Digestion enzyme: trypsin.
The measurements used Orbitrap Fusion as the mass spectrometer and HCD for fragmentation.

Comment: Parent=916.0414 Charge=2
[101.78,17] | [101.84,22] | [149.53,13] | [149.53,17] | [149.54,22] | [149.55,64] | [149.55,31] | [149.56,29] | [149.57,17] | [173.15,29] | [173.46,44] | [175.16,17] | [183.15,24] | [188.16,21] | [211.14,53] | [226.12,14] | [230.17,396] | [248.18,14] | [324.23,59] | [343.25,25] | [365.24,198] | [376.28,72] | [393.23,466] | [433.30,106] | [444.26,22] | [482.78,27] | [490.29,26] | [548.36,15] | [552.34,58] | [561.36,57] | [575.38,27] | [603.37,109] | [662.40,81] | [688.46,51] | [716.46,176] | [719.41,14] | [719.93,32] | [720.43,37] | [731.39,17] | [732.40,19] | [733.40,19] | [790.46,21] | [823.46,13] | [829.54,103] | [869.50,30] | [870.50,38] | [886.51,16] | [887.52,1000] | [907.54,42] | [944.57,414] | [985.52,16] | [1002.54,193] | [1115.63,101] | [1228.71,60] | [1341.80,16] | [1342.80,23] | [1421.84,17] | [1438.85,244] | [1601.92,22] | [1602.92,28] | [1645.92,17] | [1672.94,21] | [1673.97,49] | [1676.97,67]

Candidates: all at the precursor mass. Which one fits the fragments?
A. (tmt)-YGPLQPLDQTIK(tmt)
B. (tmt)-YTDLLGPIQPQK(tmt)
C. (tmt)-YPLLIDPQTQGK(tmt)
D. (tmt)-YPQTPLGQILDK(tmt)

C - (tmt)-YPLLIDPQTQGK(tmt). Count the b and y ions that match: 4 for A, 4 for B, 19 for C and 6 for D.

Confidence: very strong, 99%
Marked peaks: PL-CO internal (183.15) | PL internal (211.14) | PQ internal (226.12) | intact tag (230.17) | PLL internal (324.23) | a(1) (365.24) | y(1) (376.28) | b(1) (393.23) | y(2) (433.30) | y(6)^2+ (444.26) | b(2) (490.29) | PLLID internal (552.34) | y(3) (561.36) | a(3) (575.38) | b(3) (603.37) | y(4) (662.40) | a(4) (688.46) | b(4) (716.46) | y(11)^2+ (719.93) | y(11)^2+ 13C (720.43) | y(5) (790.46) | b(5) (829.54) | y(6)-H2O (869.50) | y(6)-NH3 (870.50) | y(6) (887.52) | b(6) (944.57) | y(7)-NH3 (985.52) | y(7) (1002.54) | y(8) (1115.63) | y(9) (1228.71) | y(10) (1341.80) | y(10) 13C (1342.80) | y(11) (1438.85)